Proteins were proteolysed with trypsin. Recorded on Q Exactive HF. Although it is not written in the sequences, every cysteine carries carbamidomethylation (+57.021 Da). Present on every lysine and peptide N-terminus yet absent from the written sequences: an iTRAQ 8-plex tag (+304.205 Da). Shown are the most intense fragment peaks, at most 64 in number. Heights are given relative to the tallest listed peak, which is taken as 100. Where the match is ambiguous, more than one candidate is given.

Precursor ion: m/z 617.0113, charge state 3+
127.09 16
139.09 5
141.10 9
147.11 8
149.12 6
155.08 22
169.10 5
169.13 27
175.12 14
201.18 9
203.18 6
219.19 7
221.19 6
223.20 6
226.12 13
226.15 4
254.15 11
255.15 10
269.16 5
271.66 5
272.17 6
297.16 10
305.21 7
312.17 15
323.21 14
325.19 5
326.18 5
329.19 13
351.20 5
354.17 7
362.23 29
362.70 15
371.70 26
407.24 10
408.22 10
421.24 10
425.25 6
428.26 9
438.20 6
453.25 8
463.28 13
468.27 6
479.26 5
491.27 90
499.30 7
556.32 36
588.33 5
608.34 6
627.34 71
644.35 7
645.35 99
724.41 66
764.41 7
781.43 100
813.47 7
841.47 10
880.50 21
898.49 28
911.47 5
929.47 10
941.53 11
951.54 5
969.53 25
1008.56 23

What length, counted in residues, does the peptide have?
Length: 18 residues.

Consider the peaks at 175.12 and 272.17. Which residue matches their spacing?
With a residue mass of 97.05, proline (P) matches the gap of 97.05.

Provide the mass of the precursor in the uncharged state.
1848.012 Da = 3 × (m/z − 1.00728).

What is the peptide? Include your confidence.
1) GEPGPVGAVGPAGAVGPR 99%

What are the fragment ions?
781.43 (y9); 645.35 (b4); 491.27 (b2); 627.34 (b4-H2O); 724.41 (y8); 556.32 (y6); 362.23 (b1); 898.49 (b7); 969.53 (b8); 1008.56 (y12); 155.08 (internal PG); 880.50 (y10); 127.09 (internal PG-CO); 312.17 (y3-NH3); 362.70 (y8^2); 175.12 (y1); 463.28 (a2); 226.12 (internal GPA); 329.19 (y3); 254.15 (internal GPV); 297.16 (internal PAGA); 255.15 (y2-NH3); 841.47 (b6); 408.22 (internal PGPVG); 421.24 (y15^3); 428.26 (y4); 453.25 (internal PAGAVG); 813.47 (a6); 764.41 (y9-NH3); 499.30 (y5); 272.17 (y2); 351.20 (internal PGPV); 169.10 (internal PA); 588.33 (b3); 951.54 (y11); 325.19 (internal PVGA); 479.26 (internal PGPVGA)